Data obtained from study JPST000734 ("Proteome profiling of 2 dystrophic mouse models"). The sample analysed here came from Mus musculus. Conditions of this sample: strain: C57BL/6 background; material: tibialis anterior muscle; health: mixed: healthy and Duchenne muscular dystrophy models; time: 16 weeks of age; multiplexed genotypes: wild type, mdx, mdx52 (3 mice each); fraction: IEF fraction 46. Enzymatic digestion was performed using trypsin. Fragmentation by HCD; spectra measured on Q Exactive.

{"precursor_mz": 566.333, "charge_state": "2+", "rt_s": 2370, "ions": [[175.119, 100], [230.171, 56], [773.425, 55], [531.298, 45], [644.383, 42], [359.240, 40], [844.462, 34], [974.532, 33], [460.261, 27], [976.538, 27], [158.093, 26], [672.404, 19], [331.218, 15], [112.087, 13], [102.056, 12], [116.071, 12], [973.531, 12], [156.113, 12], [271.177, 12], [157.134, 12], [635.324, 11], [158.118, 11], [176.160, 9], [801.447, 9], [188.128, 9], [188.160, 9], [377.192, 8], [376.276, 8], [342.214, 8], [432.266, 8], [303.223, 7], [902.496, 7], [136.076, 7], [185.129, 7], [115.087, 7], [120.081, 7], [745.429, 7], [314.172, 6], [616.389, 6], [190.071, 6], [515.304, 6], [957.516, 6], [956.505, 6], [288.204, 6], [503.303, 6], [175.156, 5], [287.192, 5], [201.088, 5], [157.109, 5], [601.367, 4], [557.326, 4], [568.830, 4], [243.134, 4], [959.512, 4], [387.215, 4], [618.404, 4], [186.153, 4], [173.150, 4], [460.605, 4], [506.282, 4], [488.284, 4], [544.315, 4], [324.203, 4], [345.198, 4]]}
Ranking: {"[+229.1629]-TEALEALR": "99%"}
Modified residues: a TMT 6/10/11-plex tag on the N-terminus; Formula: C46[13C]4H87N12[15N]O16; Source protein: Golgin subfamily A member 5 (Golga5, Q9QYE6); Species: Mus musculus
Assignments: imm(E) at 102.056 | imm(R-NH3) at 112.087 | y1-H2O at 157.109 | int AL-CO at 157.134 | y1-NH3 at 158.093 | y1 at 175.119 | int AL at 185.129 | int EA at 201.088 | cleaved tag at 230.171 | int LE at 243.134 | y2-NH3 at 271.177 | y2 at 288.204 | a1 at 303.223 | int EAL at 314.172 | b1 at 331.218 | y3-NH3 at 342.214 | y3 at 359.240 | a2 at 432.266 | b2 at 460.261 | y4 at 488.284 | a3 at 503.303 | b3 at 531.298 | precursor-H2O++ at 557.326 | y5 at 601.367 | a4 at 616.389 | b4 at 644.383 | y6 at 672.404 | a5 at 745.429 | b5 at 773.425 | y7 at 801.447 | b6 at 844.462